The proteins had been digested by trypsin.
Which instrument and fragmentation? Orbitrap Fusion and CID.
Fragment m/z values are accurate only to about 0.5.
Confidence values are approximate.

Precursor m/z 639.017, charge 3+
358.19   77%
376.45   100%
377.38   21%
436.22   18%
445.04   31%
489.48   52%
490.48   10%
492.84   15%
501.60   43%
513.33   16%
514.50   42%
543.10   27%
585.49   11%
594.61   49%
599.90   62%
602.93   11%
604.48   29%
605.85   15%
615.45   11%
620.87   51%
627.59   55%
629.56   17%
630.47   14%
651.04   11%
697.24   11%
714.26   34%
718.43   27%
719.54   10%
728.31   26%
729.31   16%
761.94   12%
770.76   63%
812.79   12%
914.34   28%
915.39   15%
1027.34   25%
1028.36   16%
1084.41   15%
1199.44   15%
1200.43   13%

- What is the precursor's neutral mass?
  1914.029 Da, which is the difference m/z − 1.00728 multiplied by 3.

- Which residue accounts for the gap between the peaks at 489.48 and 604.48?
  The step is 115.00; aspartate (D) has residue mass 115.03 and matches it.

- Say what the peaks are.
  - y1, 376.45
- y2, 489.48
- y3, 604.48
- y4, 718.43
- y6^2, 445.04
- y7^2, 501.60
- y8^2, 594.61
- y9^2, 651.04
- b5, 615.45
- b6, 728.31
- b7, 914.34
- b8, 1027.34
- b8^2, 514.50
- b9, 1084.41
- b9^2, 543.10
- b12^2, 714.26
- b13^2, 770.76
- y1-H2O, 358.19
- y8-H2O^2, 585.49
- y1+i, 377.38
- y2+i, 490.48
- y4+i, 719.54
- b6+i, 729.31
- b7+i, 915.39
- b8+i, 1028.36

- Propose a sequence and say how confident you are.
  1) QEVEELWIGLNDLK(tmt)	99%

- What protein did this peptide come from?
  C-type mannose receptor 2 (Mrc2, Q64449), residues 434 to 447.

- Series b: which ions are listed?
  b5, b6, b7, b8, b9, b12 and b13.

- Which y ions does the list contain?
  y1, y2, y3, y4, y6, y7, y8 and y9.